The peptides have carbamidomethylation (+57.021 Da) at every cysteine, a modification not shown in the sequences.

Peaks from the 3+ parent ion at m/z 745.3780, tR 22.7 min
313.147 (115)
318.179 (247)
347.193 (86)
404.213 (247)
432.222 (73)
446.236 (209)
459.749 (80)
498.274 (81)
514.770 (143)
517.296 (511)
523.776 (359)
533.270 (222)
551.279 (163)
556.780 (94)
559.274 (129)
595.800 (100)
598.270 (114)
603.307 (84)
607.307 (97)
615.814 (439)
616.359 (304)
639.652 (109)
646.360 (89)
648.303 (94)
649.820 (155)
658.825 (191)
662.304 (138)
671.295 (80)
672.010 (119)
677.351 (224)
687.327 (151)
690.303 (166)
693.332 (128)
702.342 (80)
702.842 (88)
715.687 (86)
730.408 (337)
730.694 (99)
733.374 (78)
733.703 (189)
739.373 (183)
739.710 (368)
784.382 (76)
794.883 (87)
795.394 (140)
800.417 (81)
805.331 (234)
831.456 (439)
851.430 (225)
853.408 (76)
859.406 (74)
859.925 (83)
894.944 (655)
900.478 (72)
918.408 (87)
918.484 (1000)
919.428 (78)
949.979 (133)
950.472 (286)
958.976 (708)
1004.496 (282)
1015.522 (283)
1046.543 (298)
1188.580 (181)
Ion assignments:
313.147 → internal PSQ
318.179 → b3
347.193 → y3
404.213 → y4
446.236 → b4
459.749 → y9²⁺
514.770 → y10-H2O²⁺
517.296 → y5
523.776 → y10²⁺
533.270 → b5
551.279 → b10²⁺
607.307 → y12-NH3²⁺
615.814 → y12²⁺
616.359 → y6
639.652 → y18³⁺
646.360 → b6
649.820 → b12-H2O²⁺
658.825 → b12²⁺
677.351 → y19³⁺
693.332 → b13-H2O²⁺
702.342 → b13²⁺
702.842 → b13²⁺ 13C
730.408 → y7
739.373 → precursor-H2O³⁺
739.710 → precursor-NH3³⁺
794.883 → y15²⁺
831.456 → y8
851.430 → y16²⁺
859.406 → b16²⁺
894.944 → y17²⁺
900.478 → y9-H2O
918.484 → y9
949.979 → y18-H2O²⁺
950.472 → y18-NH3²⁺
958.976 → y18²⁺
1004.496 → b9
1015.522 → y19²⁺
1046.543 → y10
1188.580 → b11
Assignment: GFIQSLKDDPSQSTNVLGEAK, secure, 99%
PTMs: none; Molecular formula: C96H156N26O35; Explained intensity: 78%; Species: Staphylococcus aureus; Precursor neutral mass: 2233.112 Da; Termini: one end was not made by the enzyme; Residues whose order the peaks leave open: G1-F2, K7-D9, E19-K21

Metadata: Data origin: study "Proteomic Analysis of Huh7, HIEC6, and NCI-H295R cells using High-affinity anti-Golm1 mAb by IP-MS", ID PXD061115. The sample was obtained from Homo sapiens. Sample details: strain: NCI-H295R; treatment: control IgG pull-down; extract: immunoprecipitation. The proteins had been digested by trypsin. The instrument was Bruker Daltonics timsTOF series.